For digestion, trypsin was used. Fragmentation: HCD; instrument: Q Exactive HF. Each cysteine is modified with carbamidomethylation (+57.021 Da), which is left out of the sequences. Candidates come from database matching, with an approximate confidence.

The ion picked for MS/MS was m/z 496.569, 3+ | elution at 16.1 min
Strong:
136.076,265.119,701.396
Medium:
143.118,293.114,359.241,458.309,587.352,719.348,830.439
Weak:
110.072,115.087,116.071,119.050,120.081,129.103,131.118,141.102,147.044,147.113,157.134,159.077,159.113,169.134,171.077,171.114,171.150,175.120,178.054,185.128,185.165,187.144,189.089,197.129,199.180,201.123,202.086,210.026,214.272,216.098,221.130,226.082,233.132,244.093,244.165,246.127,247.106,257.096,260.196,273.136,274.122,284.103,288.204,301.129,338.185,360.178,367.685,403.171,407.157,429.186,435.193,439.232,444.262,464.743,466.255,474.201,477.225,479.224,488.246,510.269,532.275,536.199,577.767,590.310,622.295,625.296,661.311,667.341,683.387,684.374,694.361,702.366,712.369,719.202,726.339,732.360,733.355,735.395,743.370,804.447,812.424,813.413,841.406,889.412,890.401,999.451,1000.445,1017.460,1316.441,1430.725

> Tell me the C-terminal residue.
Arginine [R].

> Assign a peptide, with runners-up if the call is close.
AVYHQYTDATYR
Confidence: 99%

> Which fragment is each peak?
immonium H (110.072), immonium Y (136.076), a2 (143.118), b2 (171.114), y1 (175.120), y2 (338.185), int(YHQ) (429.186), y3 (439.232), y4 (510.269), y9++ (577.767), y5 (625.296), y6 (726.339), y7 (889.412), y8-H2O (999.451), y8-NH3 (1000.445), y8 (1017.460)

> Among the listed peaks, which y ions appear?
y1, y2, y3, y4, y5, y6, y7, y8 and y9.

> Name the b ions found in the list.
b2.

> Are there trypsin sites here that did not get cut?
No missed sites.